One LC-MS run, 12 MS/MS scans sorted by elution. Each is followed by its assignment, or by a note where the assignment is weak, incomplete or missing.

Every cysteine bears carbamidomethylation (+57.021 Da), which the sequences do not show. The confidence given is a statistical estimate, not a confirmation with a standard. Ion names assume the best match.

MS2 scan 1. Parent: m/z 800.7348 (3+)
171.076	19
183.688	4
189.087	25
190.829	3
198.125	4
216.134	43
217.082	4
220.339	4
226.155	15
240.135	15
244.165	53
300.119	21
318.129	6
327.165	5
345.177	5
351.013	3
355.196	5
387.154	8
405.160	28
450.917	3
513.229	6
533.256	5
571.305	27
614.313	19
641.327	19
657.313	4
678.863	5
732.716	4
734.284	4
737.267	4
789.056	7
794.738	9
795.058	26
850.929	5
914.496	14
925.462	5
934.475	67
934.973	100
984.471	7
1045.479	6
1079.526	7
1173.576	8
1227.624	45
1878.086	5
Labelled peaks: y2 +PK 244.165; y5 +PTE 571.305; y8 +TNK 914.496; y11 +PTD 1227.624; y11²⁺ 614.313; y17²⁺ 934.475; b2 +ST 189.087; b3 +E 318.129; b4 +S 405.160; b5 +K 533.256; b10 1045.479; b11 +K 1173.576; y2-H2O 226.155; y3-H2O 355.196; y17-H2O²⁺ 925.462; b2-H2O 171.076; b3-H2O 300.119; b4-H2O 387.154; parent-H2O³⁺ 794.738; parent-NH3³⁺ 795.058; internal SK-H2O 198.125; internal SK 216.134; internal ES 217.082; internal ESK-H2O 327.165; internal ESK 345.177; internal PASQE 513.229; internal PASQEK 641.327; y17²⁺ M+1 934.973
Top candidate: STESKPASQEKPTDTNKPTEPK (90%)
Theoretical neutral mass: 2399.1816 Da; Intensity explained: 87%; Measured neutral mass: 2399.183 Da

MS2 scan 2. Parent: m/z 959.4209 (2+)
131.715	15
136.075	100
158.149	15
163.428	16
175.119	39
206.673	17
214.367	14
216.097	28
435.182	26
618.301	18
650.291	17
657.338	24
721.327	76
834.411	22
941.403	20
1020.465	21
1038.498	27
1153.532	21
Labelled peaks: y1 +R 175.119; y6 721.327; y7 +L 834.411; y9 +GF 1038.498; y10 +N[Deamidated] 1153.532; b4 435.182; internal TN 216.097; immonium Y 136.075
Top candidate: VGYDTNDN[Deamidated]GFLAM[Oxidation]DNVR (90%)
Theoretical neutral mass: 1916.8211 Da; Intensity explained: 66%; Measured neutral mass: 1916.827 Da

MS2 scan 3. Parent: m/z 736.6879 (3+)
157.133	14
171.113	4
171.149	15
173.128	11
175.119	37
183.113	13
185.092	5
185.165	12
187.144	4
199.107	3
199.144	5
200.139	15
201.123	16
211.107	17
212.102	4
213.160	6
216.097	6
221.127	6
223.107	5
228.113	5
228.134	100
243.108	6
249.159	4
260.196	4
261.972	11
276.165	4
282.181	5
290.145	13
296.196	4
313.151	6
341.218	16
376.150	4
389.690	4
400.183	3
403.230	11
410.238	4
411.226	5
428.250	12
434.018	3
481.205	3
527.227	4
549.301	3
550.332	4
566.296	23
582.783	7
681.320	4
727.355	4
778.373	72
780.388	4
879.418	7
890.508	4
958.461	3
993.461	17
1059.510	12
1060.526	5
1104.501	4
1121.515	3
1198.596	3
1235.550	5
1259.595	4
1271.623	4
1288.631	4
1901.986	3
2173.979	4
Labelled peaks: y1 +R 175.119; y2 +D 290.145; y3 +I 403.230; y4 +Y 566.296; y5 +D 681.320; y6 +P 778.373; y6²⁺ 389.690; y7 +T 879.418; y8 +N 993.461; y9 +Q 1121.515; b2 +LN 228.134; b3 +I 341.218; b4 +S 428.250; y9-NH3 1104.501; b2-NH3 211.107; b4-H2O 410.238; b4-NH3 411.226; a2 200.139; internal PT-CO 171.113; internal IS-CO 173.128; internal IS-H2O 183.113; internal SP 185.092; internal PT 199.107; internal IS 201.123; internal TN 216.097; internal NQ 243.108; internal PTN 313.151; internal PDY 376.150; internal SPTN 400.183
Top candidate: LNISPTNMTNQNTPDYIDR at M+1 (98%)
Theoretical neutral mass: 2206.0324 Da; Intensity explained: 70%; Measured neutral mass: 2207.042 Da (M+1 peak)

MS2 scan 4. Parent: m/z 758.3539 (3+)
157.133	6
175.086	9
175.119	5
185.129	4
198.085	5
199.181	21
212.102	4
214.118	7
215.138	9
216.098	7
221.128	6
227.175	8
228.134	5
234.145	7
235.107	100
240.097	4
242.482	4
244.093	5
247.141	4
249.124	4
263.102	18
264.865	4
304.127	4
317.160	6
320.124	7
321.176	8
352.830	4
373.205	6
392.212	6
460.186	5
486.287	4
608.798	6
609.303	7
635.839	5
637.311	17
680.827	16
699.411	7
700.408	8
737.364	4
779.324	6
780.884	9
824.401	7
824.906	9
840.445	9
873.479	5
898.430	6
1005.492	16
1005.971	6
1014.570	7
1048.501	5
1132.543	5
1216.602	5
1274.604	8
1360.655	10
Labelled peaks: y2 +SK 234.145; y3 +S 321.176; y4 +A 392.212; y9 1005.492; y11 +PN 1216.602; y11²⁺ 608.798; y12²⁺ +G 637.311; y13 +S 1360.655; y13²⁺ 680.827; y14²⁺ +L 737.364; y15²⁺ +S 780.884; y16²⁺ +S 824.401; b2 +DF 263.102; b3 +G 320.124; b5-H2O 460.186; a2 235.107; internal LA-CO 157.133; internal LA 185.129; internal GGT-H2O 198.085; internal PN 212.102; internal TL 215.138; internal GGT 216.098; internal TF-CO 221.128; internal TF 249.124; internal TLAS 373.205; y11²⁺ M+1 609.303; y16²⁺ M+1 824.906
Top candidate: DFGGTFSSLSGPNFDHTLASSK at M+1 (99%)
Theoretical neutral mass: 2271.0444 Da; Intensity explained: 64%; Measured neutral mass: 2272.040 Da (M+1 peak)

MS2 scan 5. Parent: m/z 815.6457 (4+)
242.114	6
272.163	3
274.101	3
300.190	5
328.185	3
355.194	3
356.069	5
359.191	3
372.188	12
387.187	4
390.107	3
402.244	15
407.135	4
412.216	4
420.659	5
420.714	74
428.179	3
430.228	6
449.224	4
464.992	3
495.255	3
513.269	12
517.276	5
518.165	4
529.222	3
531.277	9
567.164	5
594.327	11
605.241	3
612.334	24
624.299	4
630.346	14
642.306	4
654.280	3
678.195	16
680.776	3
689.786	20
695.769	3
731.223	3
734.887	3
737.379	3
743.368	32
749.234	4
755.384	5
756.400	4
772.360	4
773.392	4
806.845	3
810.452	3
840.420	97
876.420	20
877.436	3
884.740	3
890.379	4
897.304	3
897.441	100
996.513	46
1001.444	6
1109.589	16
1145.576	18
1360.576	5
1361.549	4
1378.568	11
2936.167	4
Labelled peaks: y3 +VQR 402.244; y4 +D 517.276; y6 +PE 743.368; y6²⁺ 372.188; y7 +P 840.420; y7²⁺ 420.714; y8 +G 897.441; y8²⁺ 449.224; y9 +V 996.513; y10 +I 1109.589; b3 +VAT 272.163; b5 +GT 430.228; b6 +T 531.277; b7 +V 630.346; b14 1378.568; b5-H2O 412.216; b6-H2O 513.269; b7-H2O 612.334; b8-H2O 772.360; b11-H2O 1001.444; b14-NH3 1361.549; internal DTG 274.101; internal GTTV 359.191; internal CN[Deamidated]GG 390.107
Top candidate: VATGTTVCN[Deamidated]GGCQAIADTGTTLIVGPPEDVQR (85%); or another sequence or form (15%)
Theoretical neutral mass: 3258.5497 Da; Intensity explained: 70%; Measured neutral mass: 3258.554 Da

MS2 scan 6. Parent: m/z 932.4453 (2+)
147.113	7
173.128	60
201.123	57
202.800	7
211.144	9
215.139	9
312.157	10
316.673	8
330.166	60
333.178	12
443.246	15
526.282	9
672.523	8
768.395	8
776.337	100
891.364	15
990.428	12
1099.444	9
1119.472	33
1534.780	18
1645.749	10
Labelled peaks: y1 +K 147.113; y3 +DA 333.178; y6 +PCW 776.337; y7 +D 891.364; y8 +V 990.428; y9 +E 1119.472; b2 +SL 201.123; b3 +E 330.166; b4 +L 443.246; b14 1645.749; b3-H2O 312.157; a2 173.128; internal TI 215.139
Top candidate: SLELSTIEVDPCWDAK at M+1 (99%)
Theoretical neutral mass: 1861.8768 Da; Intensity explained: 84%; Measured neutral mass: 1862.876 Da (M+1 peak)

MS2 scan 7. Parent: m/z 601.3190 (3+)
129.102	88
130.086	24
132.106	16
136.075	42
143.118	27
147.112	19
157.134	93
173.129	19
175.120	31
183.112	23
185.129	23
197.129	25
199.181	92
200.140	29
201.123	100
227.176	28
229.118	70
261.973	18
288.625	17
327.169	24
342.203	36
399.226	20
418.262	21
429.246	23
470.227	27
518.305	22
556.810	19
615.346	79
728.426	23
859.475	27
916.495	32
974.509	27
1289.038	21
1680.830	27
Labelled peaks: y1 +K 147.112; y4 +QGP 429.246; y6 +SV 615.346; y7 +L 728.426; y8 +M 859.475; y9 +G 916.495; b2 +LI 227.176; b3 +D 342.203; y1-H2O 129.102; y1-NH3 130.086; a2 199.181
Top candidate: LIDLSEDVGMLSVQGPK at M+1 (99%)
Theoretical neutral mass: 1799.9339 Da; Intensity explained: 39%; Measured neutral mass: 1800.935 Da (M+1 peak)

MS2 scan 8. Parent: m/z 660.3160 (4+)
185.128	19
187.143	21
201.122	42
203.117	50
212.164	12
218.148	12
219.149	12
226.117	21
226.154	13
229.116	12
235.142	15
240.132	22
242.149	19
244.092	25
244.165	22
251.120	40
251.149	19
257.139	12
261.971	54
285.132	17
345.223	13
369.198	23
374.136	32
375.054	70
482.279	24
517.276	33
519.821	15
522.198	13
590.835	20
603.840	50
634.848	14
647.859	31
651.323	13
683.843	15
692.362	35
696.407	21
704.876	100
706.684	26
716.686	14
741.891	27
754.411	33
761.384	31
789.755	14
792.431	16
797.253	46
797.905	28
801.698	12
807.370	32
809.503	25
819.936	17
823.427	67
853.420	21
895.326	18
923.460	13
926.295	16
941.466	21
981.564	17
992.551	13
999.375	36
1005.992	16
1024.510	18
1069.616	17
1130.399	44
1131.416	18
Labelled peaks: y3 +HGR 369.198; y4 +L 482.279; y10²⁺ 590.835; y11²⁺ +N 647.859; y12²⁺ +N 704.876; y13²⁺ +V 754.411; y14²⁺ +M 819.936; y17²⁺ +GGE 941.466; y18²⁺ +E 1005.992; y19³⁺ +H 716.686; b2 +SL 201.122; b9 999.375; b10 +M 1130.399; internal EGG 244.092
Top candidate: SLECHEGGEMVNNFRPVQALHGR at M+1 (99%)
Theoretical neutral mass: 2636.2336 Da; Intensity explained: 27%; Measured neutral mass: 2637.235 Da (M+1 peak)

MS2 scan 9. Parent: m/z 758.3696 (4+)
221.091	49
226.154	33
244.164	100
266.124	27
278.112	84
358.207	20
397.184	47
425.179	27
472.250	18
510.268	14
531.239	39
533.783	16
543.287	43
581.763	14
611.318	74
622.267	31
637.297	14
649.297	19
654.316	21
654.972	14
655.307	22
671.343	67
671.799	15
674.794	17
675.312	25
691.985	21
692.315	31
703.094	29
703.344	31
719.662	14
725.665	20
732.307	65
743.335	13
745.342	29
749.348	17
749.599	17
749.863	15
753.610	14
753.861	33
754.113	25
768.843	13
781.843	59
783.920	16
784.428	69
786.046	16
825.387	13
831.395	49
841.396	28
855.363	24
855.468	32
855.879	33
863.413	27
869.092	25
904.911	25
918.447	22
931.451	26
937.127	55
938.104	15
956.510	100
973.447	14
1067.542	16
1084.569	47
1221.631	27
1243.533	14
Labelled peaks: y2 +PK 244.164; y3 +N 358.207; y4 +N 472.250; y5 +A 543.287; y6 +Q 671.343; y7 +I 784.428; y8 +A 855.468; y9 +T 956.510; y10 +Q 1084.569; y11 +H 1221.631; y11²⁺ 611.318; y14²⁺ +VFV 783.920; y22³⁺ 831.395; y23³⁺ +I 869.092; y25³⁺ +GF 937.127; y25⁴⁺ 703.094; b2 +GY 221.091; b3 +G 278.112; b4 +F 425.179; b6 +IH 675.312; b9²⁺ +RDD 531.239; b10²⁺ +T 581.763; b12²⁺ +GE 674.794; b13²⁺ +D 732.307; b14²⁺ +V 781.843; b16²⁺ +FV 904.911; b17²⁺ +H 973.447; b17³⁺ 649.297; b18³⁺ +Q 691.985; b19³⁺ +T 725.665; b20³⁺ +A 749.348; y2-H2O 226.154; y6-NH3 654.316; y10-NH3 1067.542; y10-H2O²⁺ 533.783; a4 397.184; parent-H2O⁴⁺ 753.610; parent-NH3⁴⁺ 753.861; internal HQ 266.124; b18³⁺ M+1 692.315; y25⁴⁺ M+1 703.344; parent-NH3⁴⁺ M+1 754.113
Top candidate: GYGFIHRDDTGEDVFVHQTAIQANNPK at M+1 (99%)
Theoretical neutral mass: 3028.4427 Da; Intensity explained: 78%; Measured neutral mass: 3029.449 Da (M+1 peak)

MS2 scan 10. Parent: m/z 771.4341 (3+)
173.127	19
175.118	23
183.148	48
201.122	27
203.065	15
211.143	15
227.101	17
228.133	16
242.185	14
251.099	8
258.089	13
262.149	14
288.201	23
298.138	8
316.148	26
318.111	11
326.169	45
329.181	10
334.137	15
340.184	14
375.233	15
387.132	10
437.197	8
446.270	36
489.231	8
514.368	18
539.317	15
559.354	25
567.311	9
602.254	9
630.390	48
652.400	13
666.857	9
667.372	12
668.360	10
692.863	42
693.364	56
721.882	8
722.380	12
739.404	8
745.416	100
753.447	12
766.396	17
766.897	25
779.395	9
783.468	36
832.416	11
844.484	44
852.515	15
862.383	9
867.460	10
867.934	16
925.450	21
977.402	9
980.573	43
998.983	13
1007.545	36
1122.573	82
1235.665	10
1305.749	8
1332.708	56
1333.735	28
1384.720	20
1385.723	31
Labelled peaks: y1 +R 175.118; y2 +S 262.149; y3 +I 375.233; y4 +A 446.270; y5 +L 559.354; y6 +A 630.390; y7 +D 745.416; y8 +V 844.484; y9 +Y 1007.545; y10 +D 1122.573; y11 +I 1235.665; y12 +P 1332.708; y12²⁺ 666.857; b2 +LK 242.185; b5 +APE 539.317; b6 +I 652.400; b7 +T 753.447; b8 +V 852.515; b9 +Q 980.573; y13-H2O²⁺ 721.882; y13-NH3²⁺ 722.380; internal TV-CO 173.127; internal PI-CO 183.148; internal TV 201.122; internal PI 211.143; internal PE 227.101; internal VQ 228.133; internal APE 298.138; internal PID 326.169; internal TVQ 329.181; internal PEI 340.184; internal PIDY 489.231; internal PEITVQ 668.360
Top candidate: LKAPEITVQPIDYVDALAISR (99%)
Theoretical neutral mass: 2311.2787 Da; Intensity explained: 61%; Measured neutral mass: 2311.280 Da

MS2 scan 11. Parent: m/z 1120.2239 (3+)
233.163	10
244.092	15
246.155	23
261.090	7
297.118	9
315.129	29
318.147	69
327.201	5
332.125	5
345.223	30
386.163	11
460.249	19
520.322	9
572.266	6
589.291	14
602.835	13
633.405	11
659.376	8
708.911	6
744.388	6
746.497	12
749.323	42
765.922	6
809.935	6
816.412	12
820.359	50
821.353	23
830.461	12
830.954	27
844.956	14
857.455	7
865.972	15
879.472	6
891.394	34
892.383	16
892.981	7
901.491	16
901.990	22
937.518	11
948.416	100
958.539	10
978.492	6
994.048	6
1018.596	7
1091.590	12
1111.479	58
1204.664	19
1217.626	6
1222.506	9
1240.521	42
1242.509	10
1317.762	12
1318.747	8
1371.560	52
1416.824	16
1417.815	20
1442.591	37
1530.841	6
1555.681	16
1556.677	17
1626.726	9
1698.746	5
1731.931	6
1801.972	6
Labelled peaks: y2 +AR 246.155; y3 +V 345.223; y4 +D 460.249; y5 +E 589.291; y6 +C 749.323; y7 +A 820.359; y8 +A 891.394; y9 +G 948.416; y10 +Y 1111.479; y11 +E 1240.521; y12 +M 1371.560; y13 +A 1442.591; y14 +L 1555.681; y15 +A 1626.726; b5 520.322; b6 +L 633.405; b11 1018.596; b13 +GE 1204.664; b13²⁺ 602.835; b14²⁺ +L 659.376; b15 +V 1416.824; b15²⁺ 708.911; b17²⁺ +NE 830.461; b18²⁺ +A 865.972; b19 +A 1801.972; b19²⁺ 901.491; y5-NH3 572.266; y11-H2O 1222.506; b18-NH3²⁺ 857.455; b19-NH3²⁺ 892.981; internal NE 244.092; internal ME 261.090; internal NEA-H2O 297.118; internal NEA 315.129; internal LVN 327.201; internal AME 332.125; internal NEAA 386.163; b19²⁺ M+1 901.990; b15 M+1 1417.815; y14 M+1 1556.677
Top candidate: ILGVHLLGSGAGELVNEAALAMEYGAACEDVAR at M+2 (98%)
Theoretical neutral mass: 3355.6541 Da; Intensity explained: 73%; Measured neutral mass: 3357.650 Da (M+2 peak)

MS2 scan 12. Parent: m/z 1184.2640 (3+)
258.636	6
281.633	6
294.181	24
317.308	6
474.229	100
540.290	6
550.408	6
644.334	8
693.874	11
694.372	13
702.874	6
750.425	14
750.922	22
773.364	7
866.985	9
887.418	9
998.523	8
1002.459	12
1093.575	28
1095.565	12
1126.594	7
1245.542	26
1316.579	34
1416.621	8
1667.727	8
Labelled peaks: y4 474.229; y6 +GL 644.334; y8 +NE 887.418; y11 +GWN[Deamidated] 1245.542; y12 +A 1316.579; b10 1093.575
Top candidate: VPIPITEDLDPLTLLTDDATVAGWN[Deamidated]NEGLPSDR at M+2 (80%); or VPIPITEDLDPLTLLTDDATVAGWNN[Deamidated]EGLPSDR at M+2 (5%)
Measured neutral mass: 3549.770 Da (M+2 peak)

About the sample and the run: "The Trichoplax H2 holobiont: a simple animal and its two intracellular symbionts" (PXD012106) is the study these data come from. The sample comes from Trichoplax sp. H2. Experimental condition: material: whole animals. The proteins were cleaved with trypsin. Tandem mass spectra were obtained on Q Exactive by means of HCD fragmentation.